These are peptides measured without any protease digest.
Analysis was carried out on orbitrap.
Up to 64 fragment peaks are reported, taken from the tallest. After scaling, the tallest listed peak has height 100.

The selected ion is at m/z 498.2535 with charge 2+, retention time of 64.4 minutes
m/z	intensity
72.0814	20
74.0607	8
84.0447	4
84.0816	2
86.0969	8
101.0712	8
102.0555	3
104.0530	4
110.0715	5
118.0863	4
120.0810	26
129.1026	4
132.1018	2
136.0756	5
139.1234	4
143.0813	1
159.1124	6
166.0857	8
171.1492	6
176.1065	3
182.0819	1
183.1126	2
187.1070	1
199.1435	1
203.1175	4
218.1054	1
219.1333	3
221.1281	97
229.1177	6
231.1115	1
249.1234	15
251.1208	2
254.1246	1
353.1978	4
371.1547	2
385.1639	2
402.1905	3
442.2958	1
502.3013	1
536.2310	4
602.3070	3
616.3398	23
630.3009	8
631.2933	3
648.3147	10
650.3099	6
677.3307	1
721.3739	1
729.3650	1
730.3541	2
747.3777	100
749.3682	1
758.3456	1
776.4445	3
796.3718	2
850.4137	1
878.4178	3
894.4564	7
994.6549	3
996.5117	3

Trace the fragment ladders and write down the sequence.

The precursor has m/z 498.2535 and charge 2+, which gives a neutral mass of 994.492 Da.

Reading the y ions from the C-terminus, with water plus a proton (19.018) as the start:
y1 118.0863: +99.0685 = V
y 502.3013: +384.2150 = a gap, not read here
y 616.3398: +114.0385 = N
y 747.3777: +131.0379 = M
y 894.4564: +147.0787 = F
Gap from the last y ion to MH+: 101.04 = T

b series | from N-terminus | start H+ (1.007):
b2 249.1234: +248.1161 = possibly F + T
b 650.3099: +401.1865 = a gap, not read here
b 749.3682: +99.0583 = V
b 878.4178: +129.0496 = E
What is left from the last b ion to MH+ less water: 99.07 = V

Between the cleavages of b 650.3099 and y 502.3013, by the precursor mass: 156.10 = R

With a calculated mass of 994.491 Da, TFMNRVEV is the matched peptide.

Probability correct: 99%
What each peak is: [(72.0814, "immonium V"), (74.0607, "a1"), (84.0447, "immonium E-18"), (102.0555, "immonium E"), (104.0530, "immonium M"), (118.0863, "y1"), (120.0810, "immonium F"), (221.1281, "a2"), (229.1177, "y2-18"), (231.1115, "b2-18"), (249.1234, "b2"), (402.1905, "int(MNR)"), (502.3013, "y4"), (616.3398, "y5"), (650.3099, "b5"), (729.3650, "y6-18"), (730.3541, "y6-17"), (747.3777, "y6"), (749.3682, "b6"), (878.4178, "b7"), (894.4564, "y7")]